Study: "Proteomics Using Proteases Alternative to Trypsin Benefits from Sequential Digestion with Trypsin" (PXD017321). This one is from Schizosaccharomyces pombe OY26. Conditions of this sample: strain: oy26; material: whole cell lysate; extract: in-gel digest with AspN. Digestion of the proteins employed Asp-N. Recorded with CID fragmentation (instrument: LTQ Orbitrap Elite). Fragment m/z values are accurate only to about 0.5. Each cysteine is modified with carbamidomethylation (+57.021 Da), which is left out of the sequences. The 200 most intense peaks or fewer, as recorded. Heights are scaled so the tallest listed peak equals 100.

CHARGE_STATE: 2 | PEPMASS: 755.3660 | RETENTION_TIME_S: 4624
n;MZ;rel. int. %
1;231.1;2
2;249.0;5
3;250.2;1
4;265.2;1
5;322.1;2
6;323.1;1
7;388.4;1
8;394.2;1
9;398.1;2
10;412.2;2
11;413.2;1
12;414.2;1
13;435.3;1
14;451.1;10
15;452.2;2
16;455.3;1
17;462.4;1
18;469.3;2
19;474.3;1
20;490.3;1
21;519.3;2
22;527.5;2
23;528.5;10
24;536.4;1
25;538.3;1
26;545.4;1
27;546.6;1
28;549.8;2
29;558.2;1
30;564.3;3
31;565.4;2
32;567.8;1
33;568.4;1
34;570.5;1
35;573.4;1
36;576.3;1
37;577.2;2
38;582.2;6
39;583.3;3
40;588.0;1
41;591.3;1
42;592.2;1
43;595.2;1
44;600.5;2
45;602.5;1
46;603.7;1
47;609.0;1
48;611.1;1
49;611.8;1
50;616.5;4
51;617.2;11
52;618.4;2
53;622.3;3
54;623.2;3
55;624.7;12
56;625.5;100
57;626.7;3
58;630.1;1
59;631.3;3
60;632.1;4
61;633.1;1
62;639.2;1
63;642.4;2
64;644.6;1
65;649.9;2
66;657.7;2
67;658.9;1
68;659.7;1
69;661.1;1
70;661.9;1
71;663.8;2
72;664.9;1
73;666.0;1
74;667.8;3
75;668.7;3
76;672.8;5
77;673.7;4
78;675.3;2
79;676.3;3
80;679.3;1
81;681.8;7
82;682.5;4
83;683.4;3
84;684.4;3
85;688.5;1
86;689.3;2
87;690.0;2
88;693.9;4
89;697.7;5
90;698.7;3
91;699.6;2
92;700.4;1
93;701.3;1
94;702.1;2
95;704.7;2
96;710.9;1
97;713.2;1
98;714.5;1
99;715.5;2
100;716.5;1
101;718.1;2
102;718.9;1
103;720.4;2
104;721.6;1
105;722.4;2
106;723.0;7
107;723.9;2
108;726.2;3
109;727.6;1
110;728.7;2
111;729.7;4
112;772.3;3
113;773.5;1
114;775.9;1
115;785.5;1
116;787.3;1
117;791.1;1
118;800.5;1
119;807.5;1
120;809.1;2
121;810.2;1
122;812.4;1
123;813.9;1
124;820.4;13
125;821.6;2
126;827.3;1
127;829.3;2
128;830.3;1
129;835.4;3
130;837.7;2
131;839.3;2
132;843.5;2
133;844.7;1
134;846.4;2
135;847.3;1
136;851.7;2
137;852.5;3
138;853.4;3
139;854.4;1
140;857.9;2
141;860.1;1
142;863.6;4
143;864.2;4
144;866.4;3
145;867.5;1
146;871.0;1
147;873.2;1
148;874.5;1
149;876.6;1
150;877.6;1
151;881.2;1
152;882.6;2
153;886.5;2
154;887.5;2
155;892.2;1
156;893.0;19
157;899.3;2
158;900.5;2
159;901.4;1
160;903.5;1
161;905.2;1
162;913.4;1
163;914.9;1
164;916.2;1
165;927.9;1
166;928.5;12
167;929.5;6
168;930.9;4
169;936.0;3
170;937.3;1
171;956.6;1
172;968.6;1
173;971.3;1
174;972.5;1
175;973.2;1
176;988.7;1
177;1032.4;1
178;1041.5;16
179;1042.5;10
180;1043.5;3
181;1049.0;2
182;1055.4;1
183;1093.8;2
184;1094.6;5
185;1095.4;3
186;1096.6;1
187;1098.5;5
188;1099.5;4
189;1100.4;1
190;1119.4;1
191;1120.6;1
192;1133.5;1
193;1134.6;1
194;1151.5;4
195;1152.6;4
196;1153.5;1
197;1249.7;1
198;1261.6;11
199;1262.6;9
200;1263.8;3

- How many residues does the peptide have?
  A total of 15 residues.

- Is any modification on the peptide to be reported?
  None to report.

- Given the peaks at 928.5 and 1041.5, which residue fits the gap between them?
  gap=113.0; residue=leucine or isoleucine (L/I); residue mass=113.1

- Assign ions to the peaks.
  y2 +TE at 249.0, y3 +Y at 412.2, y5 +LG at 582.2, y8 +KGV at 866.4, y10 +PM at 1094.6, y11 +G at 1151.5, b8 at 772.3, b10 +GV at 928.5, b11 +L at 1041.5, b12 +G at 1098.5, b13 +Y at 1261.6, y4-H2O at 451.1, y3 M+1 at 413.2, y4-H2O M+1 at 452.2, y5 M+1 at 583.3, y8 M+1 at 867.5, b10 M+1 at 929.5, b11 M+1 at 1042.5, y10 M+1 at 1095.4, b12 M+1 at 1099.5

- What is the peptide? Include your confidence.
    AASEGPMKGVLGYTE	confident

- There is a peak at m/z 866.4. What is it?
  m/z 866.4: y8, the last 8 residues (KGVLGYTE), charge 1+.

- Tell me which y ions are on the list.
  y2, y3, y5, y8, y10 and y11.